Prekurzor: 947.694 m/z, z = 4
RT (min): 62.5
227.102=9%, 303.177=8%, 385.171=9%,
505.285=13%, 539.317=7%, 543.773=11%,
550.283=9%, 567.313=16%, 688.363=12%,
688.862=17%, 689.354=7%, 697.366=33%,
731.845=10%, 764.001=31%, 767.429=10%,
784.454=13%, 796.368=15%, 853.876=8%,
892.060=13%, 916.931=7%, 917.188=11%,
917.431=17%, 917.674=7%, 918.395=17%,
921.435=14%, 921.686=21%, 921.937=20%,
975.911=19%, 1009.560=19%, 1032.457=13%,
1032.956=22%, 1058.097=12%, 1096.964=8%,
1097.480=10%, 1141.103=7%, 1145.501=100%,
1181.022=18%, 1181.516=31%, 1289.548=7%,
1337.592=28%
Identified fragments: 227.102 -> internal PE; 303.177 -> y2+; 385.171 -> internal PSEA; 543.773 -> y8++; 731.845 -> y12++; 764.001 -> y19+++; 796.368 -> y13++; 853.876 -> y14++; 892.060 -> y23+++; 918.395 -> y15++; 975.911 -> y16++; 1032.457 -> y17++; 1032.956 -> y17++ M+1; 1096.964 -> y18++; 1145.501 -> y19++; 1181.022 -> y20++; 1181.516 -> y20++ M+1; 1337.592 -> y23++
Ranked matches: {"(+43.01)-KQEMLLSLKPSEAPELDEDEGFGDWSQRPEQR": "strong"}
Formula: C162H251N45O58S
Matched intensity: 56%
Observed mass: 3786.747 Da
Residues whose order the peaks leave open: K1-K9, P10-E12, G21-D24, W25-E30, Q31-R32

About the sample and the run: The specimen is from Homo sapiens. Conditions of this sample: extract: diGly (K-epsilon-GG) ubiquitin remnant enrichment; method: triplex SILAC (light/medium/heavy), basic reversed-phase fractionation, Q Exactive; silac mix: light lenalidomide 1 uM, medium lenalidomide 0.1 uM, heavy DMSO; fraction: 7. The method of fragmentation was HCD.